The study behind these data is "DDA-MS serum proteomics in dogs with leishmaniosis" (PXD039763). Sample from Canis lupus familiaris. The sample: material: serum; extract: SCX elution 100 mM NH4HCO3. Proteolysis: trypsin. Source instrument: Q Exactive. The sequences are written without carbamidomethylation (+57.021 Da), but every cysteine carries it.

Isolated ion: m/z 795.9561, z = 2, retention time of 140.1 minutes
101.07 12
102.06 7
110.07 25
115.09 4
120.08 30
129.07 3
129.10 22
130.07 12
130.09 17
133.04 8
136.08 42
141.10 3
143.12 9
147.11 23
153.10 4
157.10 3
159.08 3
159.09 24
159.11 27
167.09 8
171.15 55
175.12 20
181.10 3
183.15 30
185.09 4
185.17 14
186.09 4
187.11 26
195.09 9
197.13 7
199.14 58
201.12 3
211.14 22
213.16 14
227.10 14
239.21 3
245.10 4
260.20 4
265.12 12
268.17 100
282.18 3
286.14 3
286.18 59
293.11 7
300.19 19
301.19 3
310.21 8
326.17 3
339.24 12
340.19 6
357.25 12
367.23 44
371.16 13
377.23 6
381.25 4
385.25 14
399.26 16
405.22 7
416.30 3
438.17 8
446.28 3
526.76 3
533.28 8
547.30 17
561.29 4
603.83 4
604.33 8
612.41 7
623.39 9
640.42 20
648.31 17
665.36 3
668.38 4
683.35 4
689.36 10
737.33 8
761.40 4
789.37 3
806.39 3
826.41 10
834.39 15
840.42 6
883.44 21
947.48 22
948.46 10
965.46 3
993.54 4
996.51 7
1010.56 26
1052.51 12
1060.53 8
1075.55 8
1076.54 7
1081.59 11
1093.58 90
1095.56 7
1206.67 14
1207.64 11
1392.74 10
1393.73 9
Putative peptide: VVSVLPIGHQDWLK - 0.99
PTMs: none | Explained intensity: 64% | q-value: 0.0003
Fragment annotation:
268.17 → b3-H2O
1093.58 → y9
286.18 → b3
199.14 → b2
171.15 → a2
367.23 → b4-H2O
183.15 → int. LP-CO
159.11 → int. VS-CO
187.11 → int. VS
110.07 → imm H
159.09 → imm W
147.11 → y1
129.10 → y1-H2O
211.14 → int. LP
883.44 → y7
300.19 → int. SVL
648.31 → int. PIGHQD
547.30 → y9 2+
130.09 → y1-NH3
399.26 → int. VSVL
213.16 → int. VL
185.17 → int. VL-CO
385.25 → b4
1206.67 → y10
357.25 → a4
101.07 → imm Q
826.41 → y6
1392.74 → y12
689.36 → y5
195.09 → int. GH
1075.55 → y9-H2O
167.09 → int. GH-CO
310.21 → int. VLP
438.17 → int. GHQD
996.51 → y8
1076.54 → y9-NH3
561.29 → y4
603.83 → y10 2+
381.25 → int. LPIG
260.20 → y2
446.28 → y3
282.18 → int. SVL-H2O